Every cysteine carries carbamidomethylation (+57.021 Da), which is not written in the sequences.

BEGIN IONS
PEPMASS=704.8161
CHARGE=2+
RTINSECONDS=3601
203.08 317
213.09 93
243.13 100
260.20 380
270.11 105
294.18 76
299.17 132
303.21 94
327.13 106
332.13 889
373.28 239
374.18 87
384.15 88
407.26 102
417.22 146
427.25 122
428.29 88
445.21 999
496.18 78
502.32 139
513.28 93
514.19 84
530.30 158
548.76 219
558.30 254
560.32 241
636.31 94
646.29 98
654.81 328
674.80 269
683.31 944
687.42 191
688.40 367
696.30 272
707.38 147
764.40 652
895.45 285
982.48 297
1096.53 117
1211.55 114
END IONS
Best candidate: (carb)-GPDNSMGFGAERK (very high)
Mods: carbamylation on the N-terminus | Formula: C57H89N19O21S | Calculated monoisotopic mass: 1407.6201 Da | Mass error: -1.7 ppm | Cleavages seen: 9 of 12 | Organism: Homo sapiens | Residues whose order the peaks leave open: G9-E11, R12-K13
Peak annotations:
  303.21 y(2)
  327.13 internal PDN
  496.18 b(5)-H2O
  514.19 b(5)
  548.76 y(10)(2+)
  560.32 y(5)
  646.29 y(12)-NH3(2+)
  654.81 y(12)(2+)
  696.30 precursor-NH3(2+)
  707.38 y(6)
  764.40 y(7)
  895.45 y(8)
  982.48 y(9)
  1096.53 y(10)
  1211.55 y(11)

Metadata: Organism of origin: Homo sapiens. Recorded for this sample: run type: fraction series; material: cell lysate tryptic digest; method: 2D SCX-RP UHPLC-MS/MS, long gradients; fraction: SCX 20 mM salt step. Proteolysis was carried out with trypsin. MS/MS fragmentation: HCD.